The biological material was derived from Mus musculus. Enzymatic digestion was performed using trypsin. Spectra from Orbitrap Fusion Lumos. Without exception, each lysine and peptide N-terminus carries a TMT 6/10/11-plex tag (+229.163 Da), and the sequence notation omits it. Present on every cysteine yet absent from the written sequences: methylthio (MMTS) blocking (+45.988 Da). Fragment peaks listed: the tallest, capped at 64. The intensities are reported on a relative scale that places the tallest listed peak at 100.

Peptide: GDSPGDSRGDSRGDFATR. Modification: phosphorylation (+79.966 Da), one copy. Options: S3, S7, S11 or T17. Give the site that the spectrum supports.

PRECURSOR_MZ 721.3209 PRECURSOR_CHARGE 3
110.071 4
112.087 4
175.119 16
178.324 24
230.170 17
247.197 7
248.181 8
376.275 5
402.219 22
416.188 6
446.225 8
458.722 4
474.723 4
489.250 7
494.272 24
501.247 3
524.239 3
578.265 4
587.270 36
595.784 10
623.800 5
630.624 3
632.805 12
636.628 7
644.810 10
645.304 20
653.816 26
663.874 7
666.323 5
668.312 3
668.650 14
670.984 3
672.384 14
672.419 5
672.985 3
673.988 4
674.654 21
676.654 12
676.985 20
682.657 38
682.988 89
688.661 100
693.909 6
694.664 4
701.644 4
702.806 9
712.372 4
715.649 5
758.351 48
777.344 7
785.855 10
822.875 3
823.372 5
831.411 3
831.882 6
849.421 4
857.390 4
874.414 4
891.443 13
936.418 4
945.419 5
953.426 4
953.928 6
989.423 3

The peptide is GDSPGDSRGDS[+79.9663]RGDFATR, with the modification on S11. Looking at b8(2+) at 501.247, b10(2+) at 587.270 and y8 at 989.423, the match is with S11, not with S7. Agreement with y4 at 494.272 and y6 at 666.323 is found for S11 but not for T17. S11 fits b10(2+) at 587.270, y12(2+) at 702.806 and b6 at 758.351; the alternative, S3, fails to.

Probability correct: 0.99
Fragment matches:
y1 175.119
y4 494.272
y6 666.323
y8 989.423
y12(2+) 702.806
b2 402.219
b3 489.250
b6 758.351
b8(2+) 501.247
b10(2+) 587.270
y8-H3PO4 891.443
y8-H3PO4(2+) 446.225
y12-H3PO4(2+) 653.816
y16-H3PO4(2+) 831.882
b10-H2O(2+) 578.265
b14-H3PO4(2+) 785.855
parent-H3PO4(3+) 688.661
parent-NH3(3+) 715.649
int. GDSR 416.188
imm(R-NH3) 112.087
cleaved tag 230.170